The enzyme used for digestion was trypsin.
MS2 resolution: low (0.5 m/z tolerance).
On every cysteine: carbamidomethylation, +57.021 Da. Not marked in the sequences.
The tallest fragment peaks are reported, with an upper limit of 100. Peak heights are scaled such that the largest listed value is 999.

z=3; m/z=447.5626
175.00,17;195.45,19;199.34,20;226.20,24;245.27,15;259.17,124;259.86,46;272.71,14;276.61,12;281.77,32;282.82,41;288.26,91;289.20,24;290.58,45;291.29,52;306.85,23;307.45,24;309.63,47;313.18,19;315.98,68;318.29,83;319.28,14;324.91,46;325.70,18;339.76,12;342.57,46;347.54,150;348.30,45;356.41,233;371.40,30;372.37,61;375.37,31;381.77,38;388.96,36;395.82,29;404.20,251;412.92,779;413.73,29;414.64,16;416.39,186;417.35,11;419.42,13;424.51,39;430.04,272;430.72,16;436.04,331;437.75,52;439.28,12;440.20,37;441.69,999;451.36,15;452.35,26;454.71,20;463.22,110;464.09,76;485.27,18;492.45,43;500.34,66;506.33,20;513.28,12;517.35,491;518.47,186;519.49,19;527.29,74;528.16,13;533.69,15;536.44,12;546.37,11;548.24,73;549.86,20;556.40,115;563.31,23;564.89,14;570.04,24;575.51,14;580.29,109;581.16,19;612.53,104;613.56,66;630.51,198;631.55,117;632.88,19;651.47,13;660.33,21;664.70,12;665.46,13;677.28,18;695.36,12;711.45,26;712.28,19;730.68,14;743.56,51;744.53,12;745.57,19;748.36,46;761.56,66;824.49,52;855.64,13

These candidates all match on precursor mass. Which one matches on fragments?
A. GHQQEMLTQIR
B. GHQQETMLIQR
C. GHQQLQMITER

A

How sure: 0.99
Labelled peaks:
  259.17 y4 2+
  288.26 y2
  356.41 b6 2+
  412.92 b7 2+
  416.39 y3
  417.35 y3 13C
  441.69 precursor-H2O 3+
  463.22 b8 2+
  500.34 y4-NH3
  517.35 y4
  518.47 y4 13C
  527.29 b9 2+
  580.29 b5
  581.16 b5 13C
  630.51 y5
  711.45 b6
  761.56 y6
  824.49 b7